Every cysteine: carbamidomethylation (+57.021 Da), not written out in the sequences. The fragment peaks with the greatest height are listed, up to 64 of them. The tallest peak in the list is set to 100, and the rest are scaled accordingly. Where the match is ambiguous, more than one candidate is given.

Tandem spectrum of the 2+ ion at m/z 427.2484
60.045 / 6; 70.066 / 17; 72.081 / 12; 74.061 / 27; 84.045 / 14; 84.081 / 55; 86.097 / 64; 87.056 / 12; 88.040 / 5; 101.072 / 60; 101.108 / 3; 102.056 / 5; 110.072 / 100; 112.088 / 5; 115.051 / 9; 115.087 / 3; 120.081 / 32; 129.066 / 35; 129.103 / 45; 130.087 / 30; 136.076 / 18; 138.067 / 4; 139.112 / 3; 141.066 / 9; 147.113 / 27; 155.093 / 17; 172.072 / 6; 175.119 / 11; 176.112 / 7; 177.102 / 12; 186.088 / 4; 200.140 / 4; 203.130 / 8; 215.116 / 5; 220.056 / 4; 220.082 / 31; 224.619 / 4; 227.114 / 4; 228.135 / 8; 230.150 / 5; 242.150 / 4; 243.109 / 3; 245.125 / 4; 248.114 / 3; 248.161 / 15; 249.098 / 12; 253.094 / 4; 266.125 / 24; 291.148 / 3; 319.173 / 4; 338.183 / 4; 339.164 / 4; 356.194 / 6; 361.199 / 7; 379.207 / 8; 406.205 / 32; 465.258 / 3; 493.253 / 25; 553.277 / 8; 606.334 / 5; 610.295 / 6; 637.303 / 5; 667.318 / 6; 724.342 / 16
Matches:
#1 HQINITK (confidence 0.95)
Calculated monoisotopic mass: 852.4818 Da | Explained intensity: 58% | Protein: DNA-directed RNA polymerase II subunit RPB3, putative (PF3D7_0923000, Q8I2S6) | Species: Plasmodium falciparum | Precursor neutral mass: 852.482 Da | Residues the ladder does not order: H1-Q2
Peaks accounted for:
60.045 / 6 n/a; 70.066 / 17 n/a; 72.081 / 12 n/a; 74.061 / 27 immonium T; 84.045 / 14 immonium Q-NH3; 84.081 / 55 immonium K-NH3; 86.097 / 64 immonium L/I; 87.056 / 12 immonium N; 88.040 / 5 n/a; 101.072 / 60 immonium Q; 101.108 / 3 immonium K; 102.056 / 5 n/a; 110.072 / 100 immonium H; 112.088 / 5 n/a; 115.051 / 9 n/a; 115.087 / 3 n/a; 120.081 / 32 n/a; 129.066 / 35 n/a; 129.103 / 45 y1-H2O; 130.087 / 30 y1-NH3; 136.076 / 18 n/a; 138.067 / 4 n/a; 139.112 / 3 n/a; 141.066 / 9 n/a; 147.113 / 27 y1; 155.093 / 17 n/a; 172.072 / 6 n/a; 175.119 / 11 n/a; 176.112 / 7 n/a; 177.102 / 12 n/a; 186.088 / 4 n/a; 200.140 / 4 n/a; 203.130 / 8 n/a; 215.116 / 5 n/a; 220.056 / 4 n/a; 220.082 / 31 n/a; 224.619 / 4 n/a; 227.114 / 4 n/a; 228.135 / 8 n/a; 230.150 / 5 y2-H2O; 242.150 / 4 n/a; 243.109 / 3 n/a; 245.125 / 4 n/a; 248.114 / 3 b2-H2O; 248.161 / 15 y2; 249.098 / 12 b2-NH3; 253.094 / 4 n/a; 266.125 / 24 b2; 291.148 / 3 n/a; 319.173 / 4 n/a; 338.183 / 4 n/a; 339.164 / 4 n/a; 356.194 / 6 int QIN; 361.199 / 7 b3-H2O; 379.207 / 8 b3; 406.205 / 32 n/a; 465.258 / 3 a4; 493.253 / 25 b4; 553.277 / 8 n/a; 606.334 / 5 b5; 610.295 / 6 n/a; 637.303 / 5 n/a; 667.318 / 6 n/a; 724.342 / 16 n/a

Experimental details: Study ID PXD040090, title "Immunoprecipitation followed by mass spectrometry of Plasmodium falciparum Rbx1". This one is from Plasmodium falciparum 3D7. Conditions of this sample: genotype: episomal PfRbx1-myc expression; treatment: Myc-Trap immunoprecipitation; extract: anti-Myc immunoprecipitate eluate. The proteins underwent trypsin digestion. Which instrument and fragmentation? Q Exactive HF and HCD.